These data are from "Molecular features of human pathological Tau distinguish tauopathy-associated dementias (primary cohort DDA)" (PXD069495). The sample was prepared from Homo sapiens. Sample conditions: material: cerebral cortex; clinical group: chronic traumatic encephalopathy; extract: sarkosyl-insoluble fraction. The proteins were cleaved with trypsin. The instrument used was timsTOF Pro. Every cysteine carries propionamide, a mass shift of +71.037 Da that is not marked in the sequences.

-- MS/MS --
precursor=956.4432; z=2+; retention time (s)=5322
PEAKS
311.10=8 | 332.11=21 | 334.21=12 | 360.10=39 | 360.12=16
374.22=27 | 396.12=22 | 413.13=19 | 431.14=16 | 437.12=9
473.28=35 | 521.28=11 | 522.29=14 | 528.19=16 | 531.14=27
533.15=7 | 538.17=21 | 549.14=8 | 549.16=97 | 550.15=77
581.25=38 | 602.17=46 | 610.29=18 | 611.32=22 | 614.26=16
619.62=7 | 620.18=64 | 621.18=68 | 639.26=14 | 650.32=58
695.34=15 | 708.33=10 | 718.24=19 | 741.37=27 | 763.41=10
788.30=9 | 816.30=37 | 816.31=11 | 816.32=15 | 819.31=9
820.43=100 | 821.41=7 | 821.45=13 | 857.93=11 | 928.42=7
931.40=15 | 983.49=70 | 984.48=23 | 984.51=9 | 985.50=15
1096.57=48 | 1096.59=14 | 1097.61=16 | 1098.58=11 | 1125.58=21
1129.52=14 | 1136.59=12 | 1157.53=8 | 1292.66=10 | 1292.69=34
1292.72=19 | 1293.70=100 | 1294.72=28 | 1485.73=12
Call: (+42.01)-M(+15.99)EDDAPVIYGLEFQAR, very high
Theoretical neutral mass: 1910.8720 Da
Error: -0.1 ppm
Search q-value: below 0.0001
Protein: EARP and GARP complex-interacting protein 1 (EIPR1, Q53HC9)
Order not fixed by the main ion series: M1-D4, P6-V7, F13-R16
Peak annotations: 820.43 y7 | 549.16 b4 | 983.49 y8 | 620.18 b5 | 650.32 y5 | 1096.57 y9 | 602.17 b5-H2O | 360.10 int EDD | 1292.69 y11 | 531.14 b4-H2O | 431.14 int EDDA | 521.28 y4 | 816.31 b7 | 763.41 y6